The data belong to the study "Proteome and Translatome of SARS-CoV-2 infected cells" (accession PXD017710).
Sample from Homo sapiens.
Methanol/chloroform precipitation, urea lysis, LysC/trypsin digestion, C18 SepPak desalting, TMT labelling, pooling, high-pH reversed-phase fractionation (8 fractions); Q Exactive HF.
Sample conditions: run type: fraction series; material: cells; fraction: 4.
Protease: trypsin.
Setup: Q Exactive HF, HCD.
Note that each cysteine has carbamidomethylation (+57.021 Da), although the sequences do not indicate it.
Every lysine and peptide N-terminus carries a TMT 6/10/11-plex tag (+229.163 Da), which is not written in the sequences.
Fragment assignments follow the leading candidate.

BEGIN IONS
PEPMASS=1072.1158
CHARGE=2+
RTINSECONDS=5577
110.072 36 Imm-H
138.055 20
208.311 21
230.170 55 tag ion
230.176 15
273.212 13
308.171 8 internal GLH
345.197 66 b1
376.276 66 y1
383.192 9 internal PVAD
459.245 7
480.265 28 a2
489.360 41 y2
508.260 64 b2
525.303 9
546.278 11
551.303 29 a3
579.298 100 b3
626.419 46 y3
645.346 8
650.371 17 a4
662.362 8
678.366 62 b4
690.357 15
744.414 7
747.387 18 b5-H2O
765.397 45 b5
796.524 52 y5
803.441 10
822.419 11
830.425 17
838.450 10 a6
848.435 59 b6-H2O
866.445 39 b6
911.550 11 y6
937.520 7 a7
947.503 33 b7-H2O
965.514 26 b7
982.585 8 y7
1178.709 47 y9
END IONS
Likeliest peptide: DYAVSTVPVADGLHLK
How sure: 0.99
Modified residues: only the fixed ones
Organism: Homo sapiens
Order not shown by the fragments: P8-V9, G12-L13